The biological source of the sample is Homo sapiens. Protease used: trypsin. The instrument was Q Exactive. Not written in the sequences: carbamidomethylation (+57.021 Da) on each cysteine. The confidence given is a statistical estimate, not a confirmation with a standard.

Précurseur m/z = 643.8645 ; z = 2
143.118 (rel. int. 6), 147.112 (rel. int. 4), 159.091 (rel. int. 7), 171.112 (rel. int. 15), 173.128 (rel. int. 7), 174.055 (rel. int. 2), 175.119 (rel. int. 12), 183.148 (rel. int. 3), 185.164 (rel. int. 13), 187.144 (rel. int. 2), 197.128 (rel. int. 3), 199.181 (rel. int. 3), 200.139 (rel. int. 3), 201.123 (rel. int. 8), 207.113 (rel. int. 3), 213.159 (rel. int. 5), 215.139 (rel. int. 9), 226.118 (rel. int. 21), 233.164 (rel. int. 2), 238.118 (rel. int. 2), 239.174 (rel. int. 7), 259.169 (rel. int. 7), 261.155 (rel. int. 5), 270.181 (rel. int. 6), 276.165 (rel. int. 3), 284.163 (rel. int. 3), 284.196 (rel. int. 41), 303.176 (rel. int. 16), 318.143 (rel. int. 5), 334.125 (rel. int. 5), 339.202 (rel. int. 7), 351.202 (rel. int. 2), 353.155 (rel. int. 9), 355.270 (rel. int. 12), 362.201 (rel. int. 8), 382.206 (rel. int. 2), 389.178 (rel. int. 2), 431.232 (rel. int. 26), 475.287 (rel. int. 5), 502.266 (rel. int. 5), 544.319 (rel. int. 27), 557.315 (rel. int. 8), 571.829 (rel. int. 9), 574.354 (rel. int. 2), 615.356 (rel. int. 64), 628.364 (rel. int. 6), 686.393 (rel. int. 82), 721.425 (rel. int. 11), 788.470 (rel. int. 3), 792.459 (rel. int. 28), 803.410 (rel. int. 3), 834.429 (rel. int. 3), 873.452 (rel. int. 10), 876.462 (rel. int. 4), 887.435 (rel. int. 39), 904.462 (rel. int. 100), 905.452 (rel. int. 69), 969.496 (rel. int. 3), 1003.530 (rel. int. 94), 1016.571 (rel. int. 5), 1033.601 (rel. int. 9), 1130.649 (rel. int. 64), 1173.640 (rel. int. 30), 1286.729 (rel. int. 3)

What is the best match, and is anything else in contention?
#1 LGLVW(diox)AALQGAR (0.90)

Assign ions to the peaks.
904.46 (y8+); 1003.53 (y9+); 686.39 (y7+); 615.36 (y6+); 284.20 (b3+); 887.44 (y8-NH3+); 1173.64 (y11+); 544.32 (y5+); 431.23 (y4+); 303.18 (y3+); 171.11 (b2+); 185.16 (internal-LV-CO); 175.12 (y1+); 159.09 (Imm-W); 270.18 (internal-GLV); 143.12 (a2+); 318.14 (internal-VW(diox)); 213.16 (internal-LV); 502.27 (y9++); 389.18 (internal-VW(diox)A)

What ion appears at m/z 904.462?
The ion observed at m/z 904.462 is y8+. It represents the last 8 residues (WAALQGAR), charge 1+.